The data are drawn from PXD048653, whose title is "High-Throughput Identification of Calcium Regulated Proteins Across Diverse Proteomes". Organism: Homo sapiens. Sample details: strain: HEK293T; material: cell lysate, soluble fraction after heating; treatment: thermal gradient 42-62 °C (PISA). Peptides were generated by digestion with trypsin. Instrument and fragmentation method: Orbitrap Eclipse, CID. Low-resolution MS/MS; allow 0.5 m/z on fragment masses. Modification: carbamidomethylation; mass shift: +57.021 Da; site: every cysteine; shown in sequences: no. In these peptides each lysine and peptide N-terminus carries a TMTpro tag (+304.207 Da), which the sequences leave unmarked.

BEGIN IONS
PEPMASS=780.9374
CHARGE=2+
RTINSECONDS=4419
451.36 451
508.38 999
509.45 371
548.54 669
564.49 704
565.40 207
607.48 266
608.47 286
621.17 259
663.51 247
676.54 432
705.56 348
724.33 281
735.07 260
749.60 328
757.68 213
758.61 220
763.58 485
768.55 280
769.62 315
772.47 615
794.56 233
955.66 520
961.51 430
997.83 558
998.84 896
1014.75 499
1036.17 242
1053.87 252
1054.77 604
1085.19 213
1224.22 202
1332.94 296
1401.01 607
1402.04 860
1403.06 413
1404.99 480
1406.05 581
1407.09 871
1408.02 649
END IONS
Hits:
1. GSDGFWVGK (firm)
Modified residues: only the fixed ones
Theoretical neutral mass: 1559.8593 Da
Precursor mass error: +0.6 ppm
Share of listed intensity explained: 25%
Bond coverage: 6 of 8
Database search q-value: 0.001
Source protein: Ubiquitin carboxyl-terminal hydrolase 48 (USP48, Q86UV5)
Measured neutral mass: 1559.860 Da
Residues the ladder does not order: G1-D3
Peaks accounted for:
mz,ion
508.38,y2
564.49,b3
997.83,y6
451.36,y1
509.45,y2 isotope
768.55,b5
607.48,y3
621.17,b4
1053.87,b7
565.40,b3 isotope